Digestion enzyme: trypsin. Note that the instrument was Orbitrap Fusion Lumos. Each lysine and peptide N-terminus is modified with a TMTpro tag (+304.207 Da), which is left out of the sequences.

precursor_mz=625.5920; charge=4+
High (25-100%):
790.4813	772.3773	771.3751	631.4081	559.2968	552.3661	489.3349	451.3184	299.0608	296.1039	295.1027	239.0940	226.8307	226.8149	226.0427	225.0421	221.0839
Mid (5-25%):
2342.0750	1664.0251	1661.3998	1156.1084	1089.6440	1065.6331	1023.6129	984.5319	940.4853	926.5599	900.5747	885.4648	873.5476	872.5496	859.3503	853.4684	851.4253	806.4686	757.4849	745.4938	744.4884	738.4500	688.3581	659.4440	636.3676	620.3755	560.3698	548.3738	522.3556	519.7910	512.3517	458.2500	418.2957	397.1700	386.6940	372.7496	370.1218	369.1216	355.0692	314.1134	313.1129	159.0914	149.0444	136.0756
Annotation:
W immonium: 159.0914
b(1)+: 418.2957
y(1)+: 451.3184
b(2)+: 489.3349
y(2)+: 552.3661
b(3)+: 620.3755
y(3)+: 738.4500
b(5)+: 790.4813
y(4)+: 853.4684
y(14)++: 940.4853
Best match: IAMLGIPPSDM(ox)SIDWTK
Conf.: moderate
Also possible: IAM(ox)LGIPPSDMSIDWTK (very weak)
Precursor neutral mass: 2498.339 Da